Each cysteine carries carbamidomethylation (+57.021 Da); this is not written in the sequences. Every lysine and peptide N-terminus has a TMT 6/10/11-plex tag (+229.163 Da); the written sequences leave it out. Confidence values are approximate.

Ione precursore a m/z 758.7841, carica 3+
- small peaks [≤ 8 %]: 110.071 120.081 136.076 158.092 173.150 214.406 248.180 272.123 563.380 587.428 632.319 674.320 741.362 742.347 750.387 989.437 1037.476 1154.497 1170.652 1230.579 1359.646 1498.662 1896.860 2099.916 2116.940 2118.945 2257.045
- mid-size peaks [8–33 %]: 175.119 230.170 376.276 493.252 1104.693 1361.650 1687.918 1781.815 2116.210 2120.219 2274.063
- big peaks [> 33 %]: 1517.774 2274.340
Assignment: KPNEGADGQWKK (confidence 90%)
Mods: only the fixed ones
Calculated mass: 2273.3303 Da
Precursor error: +0.1 ppm
Explained intensity: 31%
Bonds covered: 3 of 11
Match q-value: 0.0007
Protein match: SERPINE1 mRNA-binding protein 1 (SERBP1, Q8NC51)
Precursor neutral mass: 2273.330 Da
Identified fragments: y1 +K (376.276) | y5 (1104.693) | y11 (1687.918) | b1 +K (587.428) | b7 (1170.652) | p (2274.340) | intact tag (230.170)

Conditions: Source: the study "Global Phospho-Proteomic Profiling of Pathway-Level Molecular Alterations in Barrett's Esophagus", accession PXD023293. Sampled organism(s): Homo sapiens. Sample details: material: esophageal biopsy; multiplexed: Barrett's esophagus, paired adjacent normal and non-Barrett's control biopsies. Digestion: trypsin. Acquired on Q Exactive HF-X. Note that fragments of known charge are reported as if singly charged.